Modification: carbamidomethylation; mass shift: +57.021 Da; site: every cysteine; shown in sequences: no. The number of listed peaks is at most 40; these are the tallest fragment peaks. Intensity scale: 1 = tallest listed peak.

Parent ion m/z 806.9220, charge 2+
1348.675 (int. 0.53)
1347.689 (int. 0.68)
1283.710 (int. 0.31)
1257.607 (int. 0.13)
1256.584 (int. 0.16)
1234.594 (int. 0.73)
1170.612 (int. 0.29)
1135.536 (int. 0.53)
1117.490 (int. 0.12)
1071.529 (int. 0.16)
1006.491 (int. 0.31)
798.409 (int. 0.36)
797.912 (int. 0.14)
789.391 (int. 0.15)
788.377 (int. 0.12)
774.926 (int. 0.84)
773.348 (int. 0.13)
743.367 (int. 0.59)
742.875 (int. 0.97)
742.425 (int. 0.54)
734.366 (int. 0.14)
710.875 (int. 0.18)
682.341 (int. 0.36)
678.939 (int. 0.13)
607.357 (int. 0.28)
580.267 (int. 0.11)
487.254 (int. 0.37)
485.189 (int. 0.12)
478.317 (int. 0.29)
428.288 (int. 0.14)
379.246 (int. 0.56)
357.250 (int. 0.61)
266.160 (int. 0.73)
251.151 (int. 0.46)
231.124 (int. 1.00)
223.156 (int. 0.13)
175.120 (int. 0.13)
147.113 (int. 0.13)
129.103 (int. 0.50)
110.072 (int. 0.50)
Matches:
- KHLVESTNEM(ox)APLK - 99%
Modifications: oxidation on M10 | Theoretical neutral mass: 1611.8290 Da | Matched intensity: 65% | Bonds covered: 8 of 13 | Protein: UDP-glucose:glycoprotein glucosyltransferase 1 (UGGT1, Q9NYU2) | Position in protein: 306-319 | Residues whose order the peaks leave open: S6-M10, P12-L13
Fragment ions:
y1: 147.113
y3: 357.250
y4: 428.288
y9: 1006.491
y10: 1135.536
y11: 1234.594
y12: 1347.689
y13^2: 742.875
b2: 266.160
b3: 379.246
b4: 478.317
b5: 607.357
b11: 1256.584
y1-18: 129.103
y10-64: 1071.529
y13-64^2: 710.875
y13-17^2: 734.366
parent-64^2: 774.926
parent-18^2: 797.912
parent-17^2: 798.409
HL-28 internal: 223.156
HL internal: 251.151
H immonium: 110.072

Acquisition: The sample derives from Homo sapiens. The digestion used trypsin. Spectra were acquired by HCD fragmentation.